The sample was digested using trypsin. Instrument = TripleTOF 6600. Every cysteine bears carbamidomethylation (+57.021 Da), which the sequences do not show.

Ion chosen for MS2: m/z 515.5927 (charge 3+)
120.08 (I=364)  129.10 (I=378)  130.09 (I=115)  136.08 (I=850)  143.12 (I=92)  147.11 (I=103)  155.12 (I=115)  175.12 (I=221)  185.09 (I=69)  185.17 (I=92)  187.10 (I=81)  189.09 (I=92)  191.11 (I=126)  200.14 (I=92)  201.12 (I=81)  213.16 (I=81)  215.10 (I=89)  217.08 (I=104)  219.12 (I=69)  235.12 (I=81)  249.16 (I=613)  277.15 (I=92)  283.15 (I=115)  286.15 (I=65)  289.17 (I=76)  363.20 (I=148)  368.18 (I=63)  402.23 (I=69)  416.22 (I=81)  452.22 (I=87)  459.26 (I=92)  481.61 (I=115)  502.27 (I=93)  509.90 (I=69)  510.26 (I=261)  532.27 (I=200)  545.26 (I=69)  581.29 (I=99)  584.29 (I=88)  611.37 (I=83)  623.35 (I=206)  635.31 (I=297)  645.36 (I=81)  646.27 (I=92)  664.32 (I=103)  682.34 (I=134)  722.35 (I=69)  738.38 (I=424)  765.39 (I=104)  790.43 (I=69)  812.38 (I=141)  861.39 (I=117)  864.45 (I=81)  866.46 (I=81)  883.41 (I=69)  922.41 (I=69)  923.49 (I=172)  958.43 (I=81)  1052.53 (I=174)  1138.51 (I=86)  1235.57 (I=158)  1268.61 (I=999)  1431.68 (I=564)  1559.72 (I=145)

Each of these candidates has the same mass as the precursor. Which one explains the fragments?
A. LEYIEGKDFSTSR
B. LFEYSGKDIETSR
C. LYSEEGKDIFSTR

Answer: C

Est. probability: 99%
Fragment assignments: 1268.61 = y11 | 136.08 = imm(Y) | 249.16 = a2 | 1431.68 = y12 | 738.38 = y6 | 120.08 = imm(F) | 635.31 = b11^2+ | 510.26 = y4 | 175.12 = y1 | 623.35 = y5 | 1052.53 = y9 | 923.49 = y8 | 363.20 = y3 | 189.09 = int. ST | 277.15 = b2 | 866.46 = y7 | 922.41 = b8